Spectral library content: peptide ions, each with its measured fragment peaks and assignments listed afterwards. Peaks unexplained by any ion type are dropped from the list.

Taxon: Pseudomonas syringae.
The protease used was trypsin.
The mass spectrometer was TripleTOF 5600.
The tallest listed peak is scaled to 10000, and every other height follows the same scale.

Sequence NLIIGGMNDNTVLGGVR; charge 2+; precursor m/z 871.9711
mz[200.139] = 1548 "a2"
mz[228.135] = 3323 "b2"
mz[313.227] = 480 "a3"
mz[341.217] = 4590 "b3"
mz[388.228] = 1714 "y4"
mz[454.304] = 626 "b4"
mz[501.309] = 751 "y5"
mz[511.320] = 392 "b5"
mz[758.404] = 759 "y15++"
mz[815.473] = 2064 "y8"
mz[863.466] = 508 "precursor-NH3++"
mz[930.512] = 391 "y9"
mz[1044.542] = 2174 "y10"
mz[1175.566] = 921 "y11"
mz[1232.617] = 1556 "y12"
mz[1242.625] = 471 "b12"
mz[1289.625] = 10000 "y13"
mz[1384.676] = 626 "y14-H2O"
mz[1402.719] = 8140 "y14"
mz[1515.784] = 985 "y15"
Confidence: 0.99

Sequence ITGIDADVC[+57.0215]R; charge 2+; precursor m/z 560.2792
mz[159.078] = 103 "TG internal"
mz[171.113] = 238 "GI internal"
mz[175.120] = 238 "y1"
mz[187.145] = 1357 "a2"
mz[197.129] = 273 "b2-H2O"
mz[215.138] = 1573 "b2"
mz[229.120] = 160 "ID internal"
mz[244.166] = 161 "a3"
mz[254.149] = 1472 "b3-H2O"
mz[272.161] = 870 "b3"
mz[286.138] = 186 "GID internal"
mz[302.097] = 185 "DAD internal"
mz[318.123] = 509 "y2-NH3"
mz[335.150] = 314 "y2"
mz[357.251] = 1329 "a4"
mz[385.245] = 348 "b4"
mz[387.191] = 334 "TGID internal"
mz[434.220] = 1874 "y3"
mz[500.271] = 316 "b5"
mz[549.245] = 1111 "y4"
mz[571.311] = 108 "b6"
mz[620.286] = 3220 "y5"
mz[717.297] = 233 "y6-H2O"
mz[735.310] = 8101 "y6"
mz[848.399] = 1348 "y7"
mz[905.414] = 10000 "y8"
mz[988.442] = 120 "y9-H2O"
mz[1006.465] = 4797 "y9"
mz[1119.550] = 2737 "precursor"
Confidence: 0.99

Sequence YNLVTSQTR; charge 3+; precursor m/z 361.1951
mz[276.169] = 5737 "y2"
mz[278.112] = 7461 "b2"
mz[391.197] = 10000 "b3"
mz[404.224] = 8276 "y3"
mz[491.249] = 8213 "y4"
mz[573.302] = 2458 "b5-H2O"
mz[574.277] = 2678 "b5-NH3"
mz[575.271] = 2458 "y5-NH3"
mz[592.308] = 5684 "y5"
mz[660.347] = 1639 "b6-H2O"
Confidence: 0.99

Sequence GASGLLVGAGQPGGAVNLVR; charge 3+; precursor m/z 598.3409
mz[129.066] = 228 "b2"
mz[212.102] = 251 "PGG internal"
mz[228.134] = 209 "NL internal"
mz[255.110] = 265 "b4-H2O"
mz[257.123] = 226 "AGQ internal"
mz[258.144] = 376 "SGL internal"
mz[273.118] = 169 "b4"
mz[283.140] = 382 "GQP internal"
mz[358.210] = 699 "a5"
mz[368.195] = 495 "b5-H2O"
mz[386.206] = 654 "b5"
mz[387.276] = 177 "y3"
mz[471.297] = 536 "a6"
mz[481.273] = 420 "b6-H2O"
mz[484.286] = 226 "y4-NH3"
mz[499.290] = 927 "b6"
mz[501.318] = 939 "y4"
mz[580.345] = 668 "b7-H2O"
mz[600.378] = 883 "y5"
mz[637.368] = 250 "b8-H2O"
mz[639.355] = 217 "y14-NH3++"
mz[655.388] = 322 "b8"
mz[671.417] = 479 "y6"
mz[708.399] = 428 "b9-H2O"
mz[726.422] = 424 "b9"
mz[728.439] = 1152 "y7"
mz[765.416] = 263 "b10-H2O"
mz[783.437] = 473 "b10"
mz[785.450] = 1519 "y8"
mz[865.506] = 169 "y9-NH3"
mz[882.515] = 10000 "y9"
mz[894.471] = 226 "b11-NH3"
mz[911.502] = 668 "b11"
mz[993.543] = 207 "y10-NH3"
mz[1067.589] = 307 "y11"
mz[1178.622] = 172 "y13-NH3"
mz[1193.628] = 189 "b15"
mz[1195.647] = 423 "y13"
mz[1294.738] = 572 "y14"
mz[1407.819] = 472 "y15"
Confidence: 0.99

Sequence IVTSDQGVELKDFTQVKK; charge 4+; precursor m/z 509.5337
mz[147.111] = 1575 "y1"
mz[185.165] = 9176 "a2"
mz[213.162] = 4026 "b2"
mz[275.207] = 2903 "y2"
mz[505.033] = 1685 "precursor-H2O++++"
mz[608.330] = 10000 "y16+++"
mz[609.356] = 3150 "y10-H2O++"
mz[618.355] = 3530 "y10++"
mz[696.406] = 3176 "y12++"
mz[750.450] = 1568 "y6"
mz[760.432] = 5568 "y13++"
mz[817.944] = 6352 "y14++"
mz[861.471] = 7384 "y15++"
mz[865.464] = 4704 "y7"
mz[911.976] = 1176 "y16++"
mz[993.555] = 1968 "y8"
mz[1106.654] = 2745 "y9"
mz[1217.679] = 1176 "y10-H2O"
mz[1235.692] = 1968 "y10"
mz[1502.822] = 3738 "y13-NH3"
mz[1703.920] = 1673 "y15-H2O"
Confidence: 0.99